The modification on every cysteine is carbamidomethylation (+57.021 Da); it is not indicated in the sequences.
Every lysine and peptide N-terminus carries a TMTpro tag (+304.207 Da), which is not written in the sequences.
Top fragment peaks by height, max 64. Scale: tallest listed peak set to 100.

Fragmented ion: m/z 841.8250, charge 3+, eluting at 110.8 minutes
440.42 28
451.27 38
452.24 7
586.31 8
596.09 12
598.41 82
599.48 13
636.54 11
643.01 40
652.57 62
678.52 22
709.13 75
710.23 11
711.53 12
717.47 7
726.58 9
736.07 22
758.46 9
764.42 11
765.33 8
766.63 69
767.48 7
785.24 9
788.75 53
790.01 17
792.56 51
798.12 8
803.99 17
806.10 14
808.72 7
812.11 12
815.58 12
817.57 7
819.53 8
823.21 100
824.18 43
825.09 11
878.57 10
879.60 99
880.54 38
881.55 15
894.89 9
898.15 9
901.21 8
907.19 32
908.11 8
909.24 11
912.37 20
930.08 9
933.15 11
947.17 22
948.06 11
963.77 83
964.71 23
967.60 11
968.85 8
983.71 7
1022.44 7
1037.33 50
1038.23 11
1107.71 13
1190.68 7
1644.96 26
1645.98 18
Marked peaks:
ion	m/z
y1	451.27
y2	598.41
y3	711.53
y5	879.60
y5^2	440.42
y7	1107.71
y11^2	788.75
b4	717.47
b8	1190.68
b8^2	596.09
b9^2	652.57
b10^2	709.13
b11^2	766.63
b12	1644.96
b12^2	823.21
b14^2	907.19
b15^2	963.77
b16^2	1037.33
y4-H2O	764.42
b3-H2O	586.31
b14-H2O^2	898.15
y1 isotope	452.24
y2 isotope	599.48
y5 isotope	880.54
b12 isotope	1645.98
Proposed peptides:
  ELGLTEQDIIDLPALFK, secure, 99%
Calculated monoisotopic mass: 2522.4493 Da; Precursor error: +1.5 ppm; Backbone bonds with an ion: 10 of 16; Stretches of unproven order: E1-L4, T5-E6, Q7-D8, P13-A14

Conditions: In terms of species, the sample is from Homo sapiens. The protein sample was treated with trypsin for digestion. Peptides were fragmented with CID and the spectra were recorded on Orbitrap Eclipse. Fragment m/z values are accurate only to about 0.5.